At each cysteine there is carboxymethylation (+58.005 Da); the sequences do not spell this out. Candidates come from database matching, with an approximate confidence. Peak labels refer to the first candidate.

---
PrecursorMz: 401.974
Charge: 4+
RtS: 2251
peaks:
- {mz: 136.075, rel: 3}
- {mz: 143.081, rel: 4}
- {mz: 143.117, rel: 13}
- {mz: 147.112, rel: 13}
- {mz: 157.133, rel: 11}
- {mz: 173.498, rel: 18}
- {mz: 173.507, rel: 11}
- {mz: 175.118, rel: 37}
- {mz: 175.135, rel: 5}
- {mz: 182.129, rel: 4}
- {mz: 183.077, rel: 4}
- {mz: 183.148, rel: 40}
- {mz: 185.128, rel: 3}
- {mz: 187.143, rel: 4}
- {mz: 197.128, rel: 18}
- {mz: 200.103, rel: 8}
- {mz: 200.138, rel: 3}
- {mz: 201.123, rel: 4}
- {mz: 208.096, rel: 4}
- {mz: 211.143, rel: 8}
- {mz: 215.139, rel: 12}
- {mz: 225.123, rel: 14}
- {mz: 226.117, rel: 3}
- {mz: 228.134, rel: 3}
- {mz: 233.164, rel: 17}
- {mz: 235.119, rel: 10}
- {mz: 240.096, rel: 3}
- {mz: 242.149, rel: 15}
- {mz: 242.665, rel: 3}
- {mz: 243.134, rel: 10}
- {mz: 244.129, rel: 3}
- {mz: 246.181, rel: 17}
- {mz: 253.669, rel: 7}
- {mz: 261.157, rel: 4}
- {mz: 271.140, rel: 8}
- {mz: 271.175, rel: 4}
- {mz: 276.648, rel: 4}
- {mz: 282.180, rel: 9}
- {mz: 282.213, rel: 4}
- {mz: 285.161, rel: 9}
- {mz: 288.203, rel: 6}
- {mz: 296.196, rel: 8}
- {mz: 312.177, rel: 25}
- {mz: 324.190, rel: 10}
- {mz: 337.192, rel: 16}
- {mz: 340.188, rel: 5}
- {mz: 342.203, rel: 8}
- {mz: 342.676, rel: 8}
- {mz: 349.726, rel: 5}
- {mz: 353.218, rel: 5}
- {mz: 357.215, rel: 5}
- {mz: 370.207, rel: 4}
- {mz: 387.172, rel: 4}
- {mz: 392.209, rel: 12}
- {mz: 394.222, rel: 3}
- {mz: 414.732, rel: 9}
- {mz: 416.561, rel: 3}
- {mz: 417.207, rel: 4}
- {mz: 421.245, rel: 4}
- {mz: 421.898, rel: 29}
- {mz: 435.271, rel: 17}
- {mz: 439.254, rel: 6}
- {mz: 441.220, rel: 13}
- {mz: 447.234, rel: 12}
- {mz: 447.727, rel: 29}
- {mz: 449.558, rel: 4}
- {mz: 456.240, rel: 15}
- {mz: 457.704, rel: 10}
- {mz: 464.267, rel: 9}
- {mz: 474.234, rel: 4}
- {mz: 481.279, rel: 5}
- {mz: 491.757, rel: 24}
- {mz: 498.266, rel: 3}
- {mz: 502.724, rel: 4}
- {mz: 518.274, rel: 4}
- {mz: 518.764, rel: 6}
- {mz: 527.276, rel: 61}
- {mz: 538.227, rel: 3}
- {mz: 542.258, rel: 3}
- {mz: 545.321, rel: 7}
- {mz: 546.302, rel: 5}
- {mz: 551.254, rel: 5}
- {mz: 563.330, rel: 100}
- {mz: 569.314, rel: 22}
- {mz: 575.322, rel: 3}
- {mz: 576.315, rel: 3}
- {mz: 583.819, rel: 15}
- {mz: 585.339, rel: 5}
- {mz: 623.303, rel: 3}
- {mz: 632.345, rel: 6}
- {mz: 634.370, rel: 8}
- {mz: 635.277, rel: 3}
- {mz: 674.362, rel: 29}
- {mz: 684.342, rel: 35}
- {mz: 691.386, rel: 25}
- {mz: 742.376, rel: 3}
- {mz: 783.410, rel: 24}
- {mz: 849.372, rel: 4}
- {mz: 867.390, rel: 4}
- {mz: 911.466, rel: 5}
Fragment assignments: 527.28 = y9(2+); 183.15 = int(PI-28); 175.12 = y1; 684.34 = y5; 447.73 = y7-17(2+); 421.90 = y11(3+); 312.18 = y2; 491.76 = y8(2+); 783.41 = y6; 569.31 = y4; 197.13 = int(VP); 583.82 = y10(2+); 456.24 = y7(2+); 225.12 = b2-18; 441.22 = y3; 447.23 = y7-18(2+); 215.14 = a2; 392.21 = y6(2+); 157.13 = int(IA-28); 243.13 = b2; 324.19 = b3-18; 282.18 = int(PIA); 285.16 = y4(2+); 271.14 = int(AAQ); 200.10 = int(AQ); 342.20 = b3; 342.68 = y5(2+); 211.14 = int(PI); 632.35 = y11(2+); 518.76 = y9-17(2+); 439.25 = b4; 911.47 = y7; 353.22 = int(PIAA); 481.28 = int(PIAAQ); 276.65 = y4-17(2+); 370.21 = int(AAQV); 421.25 = b4-18; 143.08 = int(AA); 518.27 = y9-18(2+); 244.13 = int(DK); 200.14 = int(QV-28); 185.13 = int(IA); 228.13 = int(QV)
Rank 1: ELVPIAAQVDKEHR
Estimated confidence: near certain
PTMs: none
Calculated mass: 1603.8682 Da
Matched intensity: 54%
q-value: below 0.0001
Observed mass: 1603.867 Da
Order not shown by the fragments: E1-L2

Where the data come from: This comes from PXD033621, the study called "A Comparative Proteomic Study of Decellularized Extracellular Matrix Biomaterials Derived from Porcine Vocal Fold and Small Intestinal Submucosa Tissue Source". Origin (species): Sus scrofa. Experimental condition: material: vocal fold; treatment: decellularized. Peptides were generated by digestion with trypsin. The instrument used was Orbitrap Fusion.